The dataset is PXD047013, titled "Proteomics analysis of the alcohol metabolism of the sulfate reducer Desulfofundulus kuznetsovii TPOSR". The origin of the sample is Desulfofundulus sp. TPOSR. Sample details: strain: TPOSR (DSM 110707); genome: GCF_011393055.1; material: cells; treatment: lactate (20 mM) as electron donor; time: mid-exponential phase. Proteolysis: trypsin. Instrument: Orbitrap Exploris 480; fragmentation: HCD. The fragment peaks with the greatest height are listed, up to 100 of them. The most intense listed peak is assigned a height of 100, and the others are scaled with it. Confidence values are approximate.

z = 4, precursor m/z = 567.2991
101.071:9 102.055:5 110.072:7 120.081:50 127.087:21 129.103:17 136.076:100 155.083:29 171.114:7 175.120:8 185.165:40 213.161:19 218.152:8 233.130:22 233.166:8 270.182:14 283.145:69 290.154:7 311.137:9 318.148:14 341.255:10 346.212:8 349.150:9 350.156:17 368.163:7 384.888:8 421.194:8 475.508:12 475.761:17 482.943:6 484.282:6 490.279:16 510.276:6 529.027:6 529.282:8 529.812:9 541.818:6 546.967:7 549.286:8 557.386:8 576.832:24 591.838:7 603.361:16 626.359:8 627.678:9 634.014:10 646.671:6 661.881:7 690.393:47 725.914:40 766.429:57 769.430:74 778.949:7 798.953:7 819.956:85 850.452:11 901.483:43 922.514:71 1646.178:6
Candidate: YFGPYTSAGAVHETLDLLRR
Posterior probability: 99%
Alternative assignments: none close
PTMs: none; Formula: C103H156N28O30; Precursor error: +5.8 ppm; Bonds covered: 12 of 19; Protein match: UvrABC system protein C (uvrC, A0A1M6C3B0); Measured neutral mass: 2265.167 Da; Order not shown by the fragments: Y1-F2, H12-D16, L17-R19
Assigned peaks: {"136.08": "imm Y", "819.96": "y_15 2+", "769.43": "y_14 2+", "283.15": "a_2", "120.08": "imm F", "690.39": "y_12 2+", "901.48": "y_16 2+", "725.91": "y_13 2+", "155.08": "internal GP", "576.83": "y_9 2+", "127.09": "internal GP-CO", "475.76": "y_17 4+ isotope", "350.16": "b_3-H2O", "318.15": "internal GPY", "475.51": "y_17 4+", "311.14": "b_2", "384.89": "y_9 3+", "175.12": "y_1", "626.36": "y_10 2+", "557.39": "y_4", "171.11": "internal AV", "110.07": "imm H", "546.97": "y_15 3+", "661.88": "y_11 2+", "368.16": "b_3", "484.28": "y_13 3+", "102.06": "imm E"}